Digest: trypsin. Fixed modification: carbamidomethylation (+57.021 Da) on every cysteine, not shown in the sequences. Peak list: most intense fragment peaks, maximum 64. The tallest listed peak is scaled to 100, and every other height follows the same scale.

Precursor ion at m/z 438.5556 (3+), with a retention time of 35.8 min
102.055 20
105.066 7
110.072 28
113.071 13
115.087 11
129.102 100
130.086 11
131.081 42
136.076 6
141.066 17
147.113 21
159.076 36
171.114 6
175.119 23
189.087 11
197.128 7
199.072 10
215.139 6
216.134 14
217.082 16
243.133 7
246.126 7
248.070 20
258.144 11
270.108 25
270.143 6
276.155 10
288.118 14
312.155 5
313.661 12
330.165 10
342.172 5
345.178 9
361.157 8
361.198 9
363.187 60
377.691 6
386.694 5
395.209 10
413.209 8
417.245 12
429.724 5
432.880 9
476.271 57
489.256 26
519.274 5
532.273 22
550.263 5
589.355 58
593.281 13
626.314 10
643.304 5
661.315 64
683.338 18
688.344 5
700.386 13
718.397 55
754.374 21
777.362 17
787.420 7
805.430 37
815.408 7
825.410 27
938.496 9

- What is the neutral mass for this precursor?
  1312.645 Da; that is (m/z − 1.00728) times 3.

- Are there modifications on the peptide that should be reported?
  No, there is none to report.

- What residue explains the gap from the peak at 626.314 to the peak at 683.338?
  It works out to 57.024, which fits glycine (G) (residue mass 57.021).

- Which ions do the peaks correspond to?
  175.119 is y1, 361.198 is y2, 626.314 is y4, 313.661 is y4²⁺, 683.338 is y5, 342.172 is y5²⁺, 754.374 is y6, 377.691 is y6²⁺, 938.496 is y8, 593.281 is y10²⁺, 216.134 is b2, 688.344 is b7, 825.410 is b8, 413.209 is b8²⁺, 432.880 is parent-NH3³⁺, 361.157 is internal SCL, 110.072 is imm H

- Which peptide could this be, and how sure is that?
  KSCLAAGHQWR (prob. 0.99)
Apparently also in the isolation window: ASEIISEK (2+, m/z 438.74): 147.113 is y1, 159.076 is b2, 276.155 is y2, 288.118 is b3, 363.187 is y3, 476.271 is y4, 589.355 is y5, 718.397 is y6, 805.430 is y7